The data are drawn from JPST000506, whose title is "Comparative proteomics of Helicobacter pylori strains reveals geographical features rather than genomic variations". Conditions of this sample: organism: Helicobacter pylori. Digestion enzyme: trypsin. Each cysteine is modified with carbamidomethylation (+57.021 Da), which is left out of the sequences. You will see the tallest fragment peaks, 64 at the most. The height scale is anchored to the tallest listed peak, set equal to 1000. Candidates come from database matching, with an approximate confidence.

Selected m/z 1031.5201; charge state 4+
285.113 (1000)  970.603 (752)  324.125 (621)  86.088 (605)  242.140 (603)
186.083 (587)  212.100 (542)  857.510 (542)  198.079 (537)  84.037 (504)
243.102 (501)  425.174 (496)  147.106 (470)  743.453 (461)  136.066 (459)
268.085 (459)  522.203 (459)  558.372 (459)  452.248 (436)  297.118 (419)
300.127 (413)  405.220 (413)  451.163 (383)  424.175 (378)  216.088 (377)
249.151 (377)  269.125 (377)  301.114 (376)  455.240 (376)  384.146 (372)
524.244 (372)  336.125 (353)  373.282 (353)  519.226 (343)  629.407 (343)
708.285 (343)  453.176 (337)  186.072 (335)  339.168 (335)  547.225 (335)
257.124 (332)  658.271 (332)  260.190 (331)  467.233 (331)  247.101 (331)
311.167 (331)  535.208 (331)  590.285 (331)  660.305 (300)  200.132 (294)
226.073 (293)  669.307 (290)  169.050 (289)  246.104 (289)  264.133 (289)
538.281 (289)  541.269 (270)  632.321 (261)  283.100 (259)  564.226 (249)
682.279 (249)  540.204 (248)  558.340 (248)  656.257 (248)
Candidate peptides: {"NGTSGASGATGQNGQTYSEQAIQYLQGQQNILNNAANLLK": "low", "NGASGTSGATGQNGQTYSQQAIQYLQGQQNILNNAANLLK at M+1": "very low"}
Another sequence also explains some of the peaks.
Observed mass: 4122.051 Da
Ion assignments under the best match: {"260.190": "y2", "373.282": "y3", "558.372": "y5", "629.407": "y6", "743.453": "y7", "857.510": "y8", "970.603": "y9"}